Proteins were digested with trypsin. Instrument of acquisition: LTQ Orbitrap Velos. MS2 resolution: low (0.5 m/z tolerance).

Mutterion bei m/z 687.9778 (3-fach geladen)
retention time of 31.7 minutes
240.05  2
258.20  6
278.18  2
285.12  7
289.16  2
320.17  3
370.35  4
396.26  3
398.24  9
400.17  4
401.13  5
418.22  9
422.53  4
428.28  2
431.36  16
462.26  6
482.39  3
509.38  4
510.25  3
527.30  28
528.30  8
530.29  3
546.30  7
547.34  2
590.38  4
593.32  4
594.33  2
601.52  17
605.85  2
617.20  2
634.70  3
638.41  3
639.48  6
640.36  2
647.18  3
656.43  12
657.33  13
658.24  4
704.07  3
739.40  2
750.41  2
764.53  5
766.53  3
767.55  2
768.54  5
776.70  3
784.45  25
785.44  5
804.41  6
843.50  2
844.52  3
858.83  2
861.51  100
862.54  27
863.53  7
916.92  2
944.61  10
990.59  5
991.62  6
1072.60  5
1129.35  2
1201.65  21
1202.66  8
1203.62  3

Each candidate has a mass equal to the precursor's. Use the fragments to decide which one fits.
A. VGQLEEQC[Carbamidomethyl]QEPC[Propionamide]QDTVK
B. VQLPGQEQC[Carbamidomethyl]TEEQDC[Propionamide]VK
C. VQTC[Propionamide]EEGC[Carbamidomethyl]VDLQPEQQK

Choice A (VGQLEEQC[Carbamidomethyl]QEPC[Propionamide]QDTVK).

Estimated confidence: strong
Annotation:
- 462.26: y4
- 590.38: y5
- 764.53: y6
- 861.51: y7
- 431.36: y7^2
- 990.59: y8
- 704.07: y11^2
- 768.54: y12^2
- 285.12: b3
- 398.24: b4
- 527.30: b5
- 656.43: b6
- 784.45: b7
- 1072.60: b9
- 1201.65: b10
- 601.52: b10^2
- 844.52: y7-NH3
- 509.38: b5-H2O
- 638.41: b6-H2O
- 766.53: b7-H2O
- 944.61: b8 or y15-H2O^2
- 528.30: b5 M+1
- 785.44: b7 M+1
- 862.54: y7 M+1
- 1202.66: b10 M+1